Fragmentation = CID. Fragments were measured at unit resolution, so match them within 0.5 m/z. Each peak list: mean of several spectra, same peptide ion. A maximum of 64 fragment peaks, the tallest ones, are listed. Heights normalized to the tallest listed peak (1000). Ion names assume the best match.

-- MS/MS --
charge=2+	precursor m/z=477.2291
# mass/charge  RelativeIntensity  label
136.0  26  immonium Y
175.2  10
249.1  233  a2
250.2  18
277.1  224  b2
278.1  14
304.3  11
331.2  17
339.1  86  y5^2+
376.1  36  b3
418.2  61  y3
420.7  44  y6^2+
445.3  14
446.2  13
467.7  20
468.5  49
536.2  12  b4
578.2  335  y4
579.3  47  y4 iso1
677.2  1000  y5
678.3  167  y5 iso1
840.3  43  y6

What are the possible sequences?
LYVC(cam)NER
Confidence: confident

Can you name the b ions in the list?
b2, b3 and b4.

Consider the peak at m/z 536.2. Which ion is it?
The ion observed at m/z 536.2 is b4. It represents the first 4 residues (LYVC), charge 1+.

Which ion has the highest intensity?
The signal at m/z 677.2 corresponds to y5, namely the last 5 residues (VCNER), charge 1+.